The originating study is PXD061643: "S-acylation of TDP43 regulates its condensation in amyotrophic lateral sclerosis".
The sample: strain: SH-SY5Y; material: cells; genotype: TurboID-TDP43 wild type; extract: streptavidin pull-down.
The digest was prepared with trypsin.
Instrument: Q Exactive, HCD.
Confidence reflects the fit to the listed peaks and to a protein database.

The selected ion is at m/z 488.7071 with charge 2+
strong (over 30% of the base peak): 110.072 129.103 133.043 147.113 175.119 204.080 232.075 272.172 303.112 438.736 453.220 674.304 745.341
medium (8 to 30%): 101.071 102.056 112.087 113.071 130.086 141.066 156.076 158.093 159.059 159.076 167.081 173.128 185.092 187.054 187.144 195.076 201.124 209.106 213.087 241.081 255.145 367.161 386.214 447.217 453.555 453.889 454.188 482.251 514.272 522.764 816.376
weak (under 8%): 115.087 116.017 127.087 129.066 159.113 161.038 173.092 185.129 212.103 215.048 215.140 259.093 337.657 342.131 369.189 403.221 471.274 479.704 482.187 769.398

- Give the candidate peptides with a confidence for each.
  {"C[Carbamidomethyl]AAC[Carbamidomethyl]QNPR": "99%"}

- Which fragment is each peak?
  y1	175.119
y2	272.172
y3	386.214
y4	514.272
y5	674.304
y5^2+	337.657
y6	745.341
y7	816.376
b2	232.075
b3	303.112
y1-17	158.093
y2-17	255.145
y3-17	369.189
a1	133.043
a2	204.080
prec-18^2+	479.704
int(NP)	212.103
immonium Q	101.071
immonium R-17	112.087